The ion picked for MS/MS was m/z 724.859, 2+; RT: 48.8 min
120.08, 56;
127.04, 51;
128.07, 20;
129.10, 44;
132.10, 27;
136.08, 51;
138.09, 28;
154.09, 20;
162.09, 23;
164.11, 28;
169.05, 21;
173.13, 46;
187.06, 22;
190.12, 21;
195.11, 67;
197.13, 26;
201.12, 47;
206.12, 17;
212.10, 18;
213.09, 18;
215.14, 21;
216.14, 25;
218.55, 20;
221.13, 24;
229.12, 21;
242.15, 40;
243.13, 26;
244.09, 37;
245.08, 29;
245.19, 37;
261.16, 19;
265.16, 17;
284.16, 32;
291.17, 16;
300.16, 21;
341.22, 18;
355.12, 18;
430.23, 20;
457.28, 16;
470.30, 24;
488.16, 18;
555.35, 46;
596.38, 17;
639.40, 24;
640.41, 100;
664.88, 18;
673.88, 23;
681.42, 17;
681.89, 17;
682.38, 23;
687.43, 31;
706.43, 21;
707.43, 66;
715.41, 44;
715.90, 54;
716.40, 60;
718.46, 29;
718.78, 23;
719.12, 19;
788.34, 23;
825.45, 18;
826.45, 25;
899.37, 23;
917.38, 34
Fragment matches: [(132.10, "y1 +L"), (245.19, "y2 +L"), (430.23, "b4"), (788.34, "b7 +DQD"), (917.38, "b8 +E"), (284.16, "b3-H2O"), (899.37, "b8-H2O")]
Putative peptide: TSIQDQDELSSLL
Chance of being right: 0.90
Mods: none; Molecular formula: C60H101N15O26; Share of listed intensity explained: 10%; Cleavages seen: 5 of 12; Residues whose order the peaks leave open: T1-Q4, D5-D7, L9-S11

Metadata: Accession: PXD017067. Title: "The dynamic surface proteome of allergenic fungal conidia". Conditions of this sample: organism: Alternaria alternata; material: resting conidia. Digestion enzyme: trypsin. Data were collected on Q Exactive.